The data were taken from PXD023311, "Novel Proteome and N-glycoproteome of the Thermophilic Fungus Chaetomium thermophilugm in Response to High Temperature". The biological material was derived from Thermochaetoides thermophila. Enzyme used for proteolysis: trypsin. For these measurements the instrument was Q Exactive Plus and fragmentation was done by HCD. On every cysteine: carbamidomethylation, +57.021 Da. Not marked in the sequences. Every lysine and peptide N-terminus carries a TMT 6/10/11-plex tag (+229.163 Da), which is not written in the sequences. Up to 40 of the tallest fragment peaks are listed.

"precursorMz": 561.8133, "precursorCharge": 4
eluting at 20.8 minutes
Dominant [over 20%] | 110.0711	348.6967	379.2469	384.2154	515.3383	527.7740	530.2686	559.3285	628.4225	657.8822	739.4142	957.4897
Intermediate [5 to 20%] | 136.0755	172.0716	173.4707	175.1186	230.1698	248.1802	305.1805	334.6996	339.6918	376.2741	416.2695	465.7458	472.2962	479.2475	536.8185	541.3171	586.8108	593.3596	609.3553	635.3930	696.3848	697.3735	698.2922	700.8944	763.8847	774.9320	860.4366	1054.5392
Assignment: ELSHAYEILSDPQKR
Match confidence: 99%
Calculated mass: 2243.2316 Da
Error: -3.3 ppm
Matched intensity: 58%
Bond coverage: 9 of 14
Protein match: Mitochondrial protein import protein mas5-like protein (CTHT_0067190, G0SGQ5)
Location: 50-64
Protein's organism: Chaetomium thermophilum
Residues whose order the peaks leave open: E1-L2, L9-D11, P12-K14
Marked peaks:
110.0711 → imm(H)
136.0755 → imm(Y)
175.1186 → y1
230.1698 → intact tag
339.6918 → b4-H2O++
348.6967 → b4++
379.2469 → y4++
384.2154 → b5++
465.7458 → b6++
472.2962 → b2
530.2686 → b7++
536.8185 → y7++
541.3171 → b3-H2O
559.3285 → b3
586.8108 → b8++
593.3596 → y8++
657.8822 → y9++
696.3848 → b4
739.4142 → y10++
774.9320 → y11++